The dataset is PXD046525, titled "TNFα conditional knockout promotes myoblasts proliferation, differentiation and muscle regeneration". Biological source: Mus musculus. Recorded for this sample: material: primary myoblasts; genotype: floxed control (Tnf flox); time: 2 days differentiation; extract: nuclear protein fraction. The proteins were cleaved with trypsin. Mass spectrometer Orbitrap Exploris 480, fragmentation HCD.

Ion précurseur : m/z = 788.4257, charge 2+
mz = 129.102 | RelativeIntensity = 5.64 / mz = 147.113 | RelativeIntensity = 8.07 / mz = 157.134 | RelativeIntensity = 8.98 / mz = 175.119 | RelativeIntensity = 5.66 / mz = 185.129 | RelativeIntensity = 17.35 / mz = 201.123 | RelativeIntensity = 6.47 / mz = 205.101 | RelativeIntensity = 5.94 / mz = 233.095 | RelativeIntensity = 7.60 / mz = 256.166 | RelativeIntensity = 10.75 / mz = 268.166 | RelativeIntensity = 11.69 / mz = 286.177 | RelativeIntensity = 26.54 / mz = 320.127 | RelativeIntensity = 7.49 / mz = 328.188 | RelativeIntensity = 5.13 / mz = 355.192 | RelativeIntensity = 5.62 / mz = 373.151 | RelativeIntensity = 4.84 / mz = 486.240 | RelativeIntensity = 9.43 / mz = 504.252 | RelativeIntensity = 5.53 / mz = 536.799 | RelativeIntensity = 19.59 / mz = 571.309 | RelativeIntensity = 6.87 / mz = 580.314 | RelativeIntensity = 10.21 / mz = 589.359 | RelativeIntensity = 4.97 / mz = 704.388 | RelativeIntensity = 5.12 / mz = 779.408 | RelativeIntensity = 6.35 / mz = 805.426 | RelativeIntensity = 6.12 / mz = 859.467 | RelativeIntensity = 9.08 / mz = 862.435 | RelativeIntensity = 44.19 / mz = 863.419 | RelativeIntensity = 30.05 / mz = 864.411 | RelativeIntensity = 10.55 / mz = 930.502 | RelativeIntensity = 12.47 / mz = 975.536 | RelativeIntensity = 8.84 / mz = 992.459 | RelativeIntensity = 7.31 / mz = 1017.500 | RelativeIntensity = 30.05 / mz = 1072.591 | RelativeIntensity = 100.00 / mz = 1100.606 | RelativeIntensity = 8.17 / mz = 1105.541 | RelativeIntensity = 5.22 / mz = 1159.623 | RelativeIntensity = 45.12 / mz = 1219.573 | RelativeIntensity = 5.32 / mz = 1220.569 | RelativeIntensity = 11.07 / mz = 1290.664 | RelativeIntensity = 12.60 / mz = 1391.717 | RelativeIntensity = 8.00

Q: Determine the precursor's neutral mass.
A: It is 1574.837 Da, since (m/z − 1.00728) × 2 gives that value.

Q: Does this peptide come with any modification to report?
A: The answer is no.

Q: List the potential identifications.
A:
  LATMSPIGTDLETVK - 90%

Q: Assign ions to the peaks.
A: y1-H2O 129.102; y1 147.113; a2 157.134; b2 185.129; int(TV) 201.123; int(TM-CO) 205.101; int(TM) 233.095; b3-H2O 268.166; b3 286.177; int(TMS) 320.127; b5-H2O 486.240; b5 504.252; y10++ 536.799; y11-H2O++ 571.309; y11++ 580.314; y5 589.359; y6 704.388; prec-H2O++ 779.408; y7 805.426; y9 975.536; y10 1072.591; y11 1159.623; y12 1290.664; y13 1391.717

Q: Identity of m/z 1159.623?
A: The ion observed at m/z 1159.623 is y11. It represents the last 11 residues (SPIGTDLETVK), charge 1+.